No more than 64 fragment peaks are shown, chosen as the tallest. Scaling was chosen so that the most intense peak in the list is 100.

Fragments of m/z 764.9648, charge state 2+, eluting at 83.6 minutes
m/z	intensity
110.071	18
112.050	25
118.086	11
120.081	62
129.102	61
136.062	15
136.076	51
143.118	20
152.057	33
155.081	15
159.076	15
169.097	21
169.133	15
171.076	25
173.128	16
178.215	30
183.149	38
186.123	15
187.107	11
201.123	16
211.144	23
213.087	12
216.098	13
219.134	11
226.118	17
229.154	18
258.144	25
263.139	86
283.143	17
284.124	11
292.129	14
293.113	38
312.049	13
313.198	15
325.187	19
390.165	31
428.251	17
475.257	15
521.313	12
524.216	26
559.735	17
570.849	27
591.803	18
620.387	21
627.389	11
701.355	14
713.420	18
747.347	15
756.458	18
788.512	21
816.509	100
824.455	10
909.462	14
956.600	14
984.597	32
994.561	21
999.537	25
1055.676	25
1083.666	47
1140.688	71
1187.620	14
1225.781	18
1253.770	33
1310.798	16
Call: VGRPPLPVPAVGIGTV
Confidence: almost certain
PTMs: none
Chemical formula: C71H121N19O18
Precursor error: +0.9 ppm
Explained intensity: 41%
Cleavages seen: 9 of 15
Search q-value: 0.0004
Protein match: 2-oxoadipate dehydrogenase complex component E1 (DHTKD1, Q96HY7)
Measured neutral mass: 1527.915 Da
Order taken from the database: V1-R3, P4-L6, P7-V8, P9-A10
Fragment ions: 118.086 = y1, 219.134 = y2, 713.420 = y8, 313.198 = b3, 620.387 = b6, 816.509 = b8, 984.597 = b10, 1083.666 = b11, 1140.688 = b12, 570.849 = b12(2+), 1253.770 = b13, 627.389 = b13(2+), 1310.798 = b14, 201.123 = y2-H2O, 258.144 = y3-H2O, 428.251 = y5-H2O, 129.102 = a2, 788.512 = a8, 956.600 = a10, 1055.676 = a11, 1225.781 = a13, 756.458 = p-NH3(2+), 325.187 = int. PAVG

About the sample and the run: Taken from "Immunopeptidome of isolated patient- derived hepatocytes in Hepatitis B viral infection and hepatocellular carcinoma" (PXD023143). The biological material was derived from Homo sapiens. The sample: extract: HLA-I bound peptides (immunoprecipitation). Protease treatment was omitted before the peptides were measured. The fragmentation method was HCD, and the measurements were made on Orbitrap Fusion Lumos.